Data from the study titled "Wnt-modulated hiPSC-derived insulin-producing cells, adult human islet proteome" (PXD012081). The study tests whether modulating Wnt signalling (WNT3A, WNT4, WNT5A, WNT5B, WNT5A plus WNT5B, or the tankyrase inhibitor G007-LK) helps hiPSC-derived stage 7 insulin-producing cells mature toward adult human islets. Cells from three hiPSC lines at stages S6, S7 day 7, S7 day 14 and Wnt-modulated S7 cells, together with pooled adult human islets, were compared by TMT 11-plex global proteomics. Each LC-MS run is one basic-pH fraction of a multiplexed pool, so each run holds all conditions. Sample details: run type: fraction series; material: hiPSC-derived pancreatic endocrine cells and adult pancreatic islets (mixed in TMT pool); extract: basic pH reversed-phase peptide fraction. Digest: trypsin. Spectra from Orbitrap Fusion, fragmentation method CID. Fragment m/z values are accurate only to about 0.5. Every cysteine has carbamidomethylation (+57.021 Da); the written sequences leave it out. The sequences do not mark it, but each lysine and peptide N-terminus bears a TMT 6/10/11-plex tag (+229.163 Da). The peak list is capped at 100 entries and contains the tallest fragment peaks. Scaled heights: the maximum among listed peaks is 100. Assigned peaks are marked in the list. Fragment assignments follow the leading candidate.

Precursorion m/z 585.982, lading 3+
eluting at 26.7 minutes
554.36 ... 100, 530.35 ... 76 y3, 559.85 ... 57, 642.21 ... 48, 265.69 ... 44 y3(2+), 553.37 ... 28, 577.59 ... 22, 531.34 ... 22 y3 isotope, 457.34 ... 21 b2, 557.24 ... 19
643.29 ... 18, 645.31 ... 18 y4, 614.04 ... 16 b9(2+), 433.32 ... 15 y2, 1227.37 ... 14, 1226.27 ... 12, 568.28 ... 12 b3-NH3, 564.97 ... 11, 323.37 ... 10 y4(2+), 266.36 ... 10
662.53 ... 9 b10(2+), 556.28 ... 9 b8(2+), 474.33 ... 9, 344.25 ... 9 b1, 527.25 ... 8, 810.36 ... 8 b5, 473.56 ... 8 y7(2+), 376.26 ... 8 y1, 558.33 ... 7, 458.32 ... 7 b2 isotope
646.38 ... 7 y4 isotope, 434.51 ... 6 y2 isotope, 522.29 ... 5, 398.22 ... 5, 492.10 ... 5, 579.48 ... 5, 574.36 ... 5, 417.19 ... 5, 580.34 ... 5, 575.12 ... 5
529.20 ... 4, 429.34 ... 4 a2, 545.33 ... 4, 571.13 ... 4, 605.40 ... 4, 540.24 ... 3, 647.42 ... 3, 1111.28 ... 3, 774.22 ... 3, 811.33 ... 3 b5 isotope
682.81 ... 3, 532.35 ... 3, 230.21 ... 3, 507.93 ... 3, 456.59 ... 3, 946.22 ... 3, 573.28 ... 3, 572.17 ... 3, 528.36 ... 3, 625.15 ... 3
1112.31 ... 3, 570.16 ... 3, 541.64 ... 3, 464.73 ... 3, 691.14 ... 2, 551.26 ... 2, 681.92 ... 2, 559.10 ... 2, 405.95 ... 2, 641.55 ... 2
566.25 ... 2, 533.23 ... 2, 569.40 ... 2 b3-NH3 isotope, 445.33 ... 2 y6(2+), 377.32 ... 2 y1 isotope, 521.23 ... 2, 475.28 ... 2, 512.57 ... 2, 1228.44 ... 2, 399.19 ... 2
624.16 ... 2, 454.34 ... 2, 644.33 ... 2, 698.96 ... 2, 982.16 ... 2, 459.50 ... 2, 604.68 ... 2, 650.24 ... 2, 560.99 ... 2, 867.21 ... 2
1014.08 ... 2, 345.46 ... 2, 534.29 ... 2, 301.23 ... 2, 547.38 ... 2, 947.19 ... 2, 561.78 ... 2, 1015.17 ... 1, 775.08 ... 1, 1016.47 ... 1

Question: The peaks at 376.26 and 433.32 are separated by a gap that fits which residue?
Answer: Difference 57.06, in line with glycine (G) (residue mass 57.02).

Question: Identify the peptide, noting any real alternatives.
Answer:
  NLQPQGDEDPGK - 99%

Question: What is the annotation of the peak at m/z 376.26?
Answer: mz=376.26; ion=y1; description=the last residue (K), charge 1+

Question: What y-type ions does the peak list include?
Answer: y1, y2, y3, y4, y6 and y7.

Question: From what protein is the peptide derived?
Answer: TBC1 domain family member 9B (TBC1D9B, Q66K14), residues 125 to 136.